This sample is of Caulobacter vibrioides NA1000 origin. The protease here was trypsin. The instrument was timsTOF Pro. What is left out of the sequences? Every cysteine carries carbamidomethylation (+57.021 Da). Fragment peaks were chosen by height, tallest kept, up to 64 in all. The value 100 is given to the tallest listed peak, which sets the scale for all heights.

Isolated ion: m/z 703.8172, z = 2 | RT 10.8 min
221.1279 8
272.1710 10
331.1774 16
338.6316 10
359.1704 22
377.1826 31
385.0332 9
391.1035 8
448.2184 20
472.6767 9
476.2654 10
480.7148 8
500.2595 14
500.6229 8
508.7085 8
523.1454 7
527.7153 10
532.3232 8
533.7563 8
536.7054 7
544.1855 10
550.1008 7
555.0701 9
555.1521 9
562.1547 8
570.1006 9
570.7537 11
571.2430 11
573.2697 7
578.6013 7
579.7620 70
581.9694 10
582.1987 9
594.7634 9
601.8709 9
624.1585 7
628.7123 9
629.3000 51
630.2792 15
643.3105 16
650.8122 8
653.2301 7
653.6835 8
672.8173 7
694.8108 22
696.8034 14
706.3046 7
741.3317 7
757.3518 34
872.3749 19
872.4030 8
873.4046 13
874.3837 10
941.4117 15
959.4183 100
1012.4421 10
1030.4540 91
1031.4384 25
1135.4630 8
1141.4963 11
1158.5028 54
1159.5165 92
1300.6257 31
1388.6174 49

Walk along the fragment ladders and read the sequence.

With m/z 703.8172 and charge 2+, the precursor has a neutral mass of 1405.620 Da.

From the C-terminus, the y series, with water plus one proton (19.018) as its origin:
y2 272.1710: +253.1532 = a gap (could be P + R, in either order)
y4 500.2595: +228.0885 = a gap (could be M + P, or N + N, in either order)
y5 629.3000: +129.0405 = E
y6 757.3518: +128.0518 = Q
y7 872.3749: +115.0231 = D
y8 959.4183: +87.0434 = S
y9 1030.4540: +71.0357 = A
y10 1158.5028: +128.0488 = Q
From the end of the y ladder to the whole peptide (MH+): 248.12 = a gap (could be F + T, in either order)

In the b series, reading runs from the N-terminus and begins at a proton (1.007):
b? 377.1826: +376.1753 = an open gap
b? 448.2184: +71.0358 = A
b? 1135.4630: +687.2446 = an open gap
How far from the last b ion to MH+ minus water? 253.15 = a gap (could be P + R, in either order)

Reading, N- to C-terminus: <gap 248.12>QASDQE<gap 228.0885><gap 253.1532> (unresolved stretches are given as masses).

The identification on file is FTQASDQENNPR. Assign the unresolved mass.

Gap 248.12 -> FT (248.116)
Gap 228.0885 -> NN (228.086)
Gap 253.1532 -> PR (253.154)
Peptide mass: 1405.622 Da (calculated).

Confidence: 99%
Fragment matches: [(221.1279, "a2"), (272.1710, "y2"), (359.1704, "b3-H2O"), (377.1826, "b3"), (448.2184, "b4"), (500.2595, "y4"), (570.7537, "y10-H2O 2+"), (571.2430, "y10-NH3 2+"), (579.7620, "y10 2+"), (629.3000, "y5"), (630.2792, "y11 2+"), (694.8108, "p-H2O 2+"), (757.3518, "y6"), (872.3749, "y7"), (941.4117, "y8-H2O"), (959.4183, "y8"), (1012.4421, "y9-H2O"), (1030.4540, "y9"), (1135.4630, "b10"), (1141.4963, "y10-NH3"), (1158.5028, "y10")]